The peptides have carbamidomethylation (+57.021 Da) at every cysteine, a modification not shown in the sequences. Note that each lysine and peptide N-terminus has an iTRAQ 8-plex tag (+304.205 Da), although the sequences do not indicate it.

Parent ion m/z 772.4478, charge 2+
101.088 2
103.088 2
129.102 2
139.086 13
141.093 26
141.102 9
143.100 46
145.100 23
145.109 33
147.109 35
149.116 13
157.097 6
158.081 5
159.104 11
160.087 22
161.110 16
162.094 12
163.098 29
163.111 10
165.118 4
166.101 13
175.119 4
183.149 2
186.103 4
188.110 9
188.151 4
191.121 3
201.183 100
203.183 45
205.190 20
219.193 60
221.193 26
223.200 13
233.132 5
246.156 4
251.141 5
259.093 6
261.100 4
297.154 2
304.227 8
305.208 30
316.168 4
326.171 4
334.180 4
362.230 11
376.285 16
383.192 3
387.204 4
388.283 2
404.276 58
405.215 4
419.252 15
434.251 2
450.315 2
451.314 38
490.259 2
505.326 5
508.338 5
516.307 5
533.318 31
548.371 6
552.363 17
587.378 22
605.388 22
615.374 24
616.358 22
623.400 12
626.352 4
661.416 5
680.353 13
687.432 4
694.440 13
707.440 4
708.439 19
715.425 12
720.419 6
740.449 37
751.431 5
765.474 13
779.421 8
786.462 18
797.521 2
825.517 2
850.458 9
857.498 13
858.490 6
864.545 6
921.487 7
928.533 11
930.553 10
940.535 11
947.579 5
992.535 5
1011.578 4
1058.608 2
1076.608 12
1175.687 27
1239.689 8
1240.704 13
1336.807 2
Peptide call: VEM[+15.9949]VAAATK
ID confidence: 0.99
Modifications: oxidation on M3
Chemical formula: C53[13C]14H118N16[15N]2O20S
Calculated mass: 1542.8901 Da
Precursor mass error: -5.9 ppm
Source protein: SIMPL domain-containing protein (MAE_60140, B0JJY2)
Protein's organism: Microcystis aeruginosa
Precursor neutral mass: 1542.881 Da
Order not fixed by the main ion series: none
What each peak is:
- intact tag, 305.208
- a1, 376.285
- b1, 404.276
- y1, 451.314
- a2, 505.326
- b2, 533.318
- y2, 552.363
- y3-H2O, 605.388
- b3-CH4SO, 616.358
- y3, 623.400
- b3, 680.353
- y4, 694.440
- b4-CH4SO, 715.425
- precursor-CH4SO++, 740.449
- a4, 751.431
- y5, 765.474
- b4, 779.421
- b5-CH4SO, 786.462
- b5, 850.458
- b6-CH4SO, 857.498
- y6, 864.545
- b6, 921.487
- b7-CH4SO, 928.533
- y7-CH4SO, 947.579
- b7, 992.535
- y7, 1011.578

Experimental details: Taxonomy: Microcystis aeruginosa. Sample conditions: strain: FACHB-905; material: cells; medium: BG-11 with varied phosphorus; time: 7 days; mixed conditions: phosphorus 5.4 mg/L (2 replicates), 0.054 mg/L (3 replicates), 0 mg/L (3 replicates); fraction: SCX fraction 6. Proteins were cut into peptides with trypsin. Tandem mass spectra were obtained on Q Exactive HF by means of HCD fragmentation.